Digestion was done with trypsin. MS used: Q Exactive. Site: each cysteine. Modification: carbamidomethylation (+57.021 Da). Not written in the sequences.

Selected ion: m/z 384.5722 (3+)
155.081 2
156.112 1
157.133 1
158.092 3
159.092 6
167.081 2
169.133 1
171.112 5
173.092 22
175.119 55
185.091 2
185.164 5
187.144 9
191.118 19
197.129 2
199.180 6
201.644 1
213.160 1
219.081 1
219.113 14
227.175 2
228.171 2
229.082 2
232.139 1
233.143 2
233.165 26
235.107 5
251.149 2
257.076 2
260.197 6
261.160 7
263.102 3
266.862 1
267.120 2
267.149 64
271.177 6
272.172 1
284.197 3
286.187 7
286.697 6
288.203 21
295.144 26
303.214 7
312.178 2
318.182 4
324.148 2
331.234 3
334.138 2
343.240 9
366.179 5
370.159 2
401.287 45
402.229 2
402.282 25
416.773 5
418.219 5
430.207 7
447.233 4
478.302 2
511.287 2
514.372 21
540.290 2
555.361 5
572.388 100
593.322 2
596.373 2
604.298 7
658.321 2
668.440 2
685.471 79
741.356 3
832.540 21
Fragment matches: y(1)+ +R (175.119); y(2)+ +K (303.214); y(3)+ +V (402.282); y(3)++ (201.644); y(5)+ +GI (572.388); y(5)++ (286.697); y(6)+ +L (685.471); y(6)++ (343.240); y(7)+ +F (832.540); y(7)++ (416.773); b(2)+ +TA (173.092); y(1)-NH3+ (158.092); y(2)-NH3+ (286.187); y(5)-NH3+ (555.361); y(6)-NH3+ (668.440); b(2)-H2O+ (155.081); int. LG (171.112); int. IV-CO (185.164); int. AF-CO (191.118); int. IV (213.160); int. AF (219.113); int. VK (228.171); int. FL-CO (233.165); int. FL (261.160); int. FF-CO (267.149); int. LGI (284.197); int. FF (295.144); int. FLG (318.182); int. AFF (366.179)
Peptide call: TAFFLGIVKR (prob. 99%)
PTMs: none; Molecular formula: C56H90N14O12; Theoretical neutral mass: 1150.6863 Da; Mass error: +7.4 ppm; Explained intensity: 72%; Bond coverage: 7 of 9; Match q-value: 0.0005; Precursor neutral mass: 1150.695 Da